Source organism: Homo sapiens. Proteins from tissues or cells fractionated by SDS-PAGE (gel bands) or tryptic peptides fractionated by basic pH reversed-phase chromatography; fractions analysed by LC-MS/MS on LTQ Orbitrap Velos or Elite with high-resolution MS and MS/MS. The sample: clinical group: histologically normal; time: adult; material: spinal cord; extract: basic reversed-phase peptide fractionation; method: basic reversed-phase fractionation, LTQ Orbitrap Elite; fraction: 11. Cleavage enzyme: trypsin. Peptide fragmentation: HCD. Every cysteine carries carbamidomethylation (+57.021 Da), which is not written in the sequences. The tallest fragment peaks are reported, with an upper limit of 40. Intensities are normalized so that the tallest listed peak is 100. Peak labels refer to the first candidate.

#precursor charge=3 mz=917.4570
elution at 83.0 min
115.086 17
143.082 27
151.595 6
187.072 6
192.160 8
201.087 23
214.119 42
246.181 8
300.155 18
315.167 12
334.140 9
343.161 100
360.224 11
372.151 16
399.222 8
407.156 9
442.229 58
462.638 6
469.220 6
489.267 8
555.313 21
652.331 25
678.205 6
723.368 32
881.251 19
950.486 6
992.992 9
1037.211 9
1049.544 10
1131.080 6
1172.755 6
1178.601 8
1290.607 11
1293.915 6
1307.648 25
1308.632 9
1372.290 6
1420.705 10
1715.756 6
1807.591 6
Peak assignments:
246.181 → y2 +VK
360.224 → y3 +N
489.267 → y4 +E
652.331 → y5 +Y
723.368 → y6 +A
950.486 → y8 +NL
1178.601 → y10 +EV
1307.648 → y11 +E
143.082 → b1 +(carb)-V
214.119 → b2 +A
343.161 → b3 +E
442.229 → b4 +V
555.313 → b5 +L
115.086 → a1
315.167 → a3
187.072 → internal-DA
201.087 → internal-AE
300.155 → internal-AEV
334.140 → internal-FDA
372.151 → internal-ADAN
407.156 → internal-YEN
Peptide call: (carb)-VAEVLFDAADANAIEEVNLAYENVK (99%)
Monoisotopic mass: 2749.3447 Da; Share of listed intensity explained: 76%; Protein match: Cytoplasmic dynein 1 heavy chain 1 (DYNC1H1, Q14204); Organism: Homo sapiens; Neutral mass: 2749.349 Da; Order taken from the database: F6-I14, E16-V17, N18-L19, V24-K25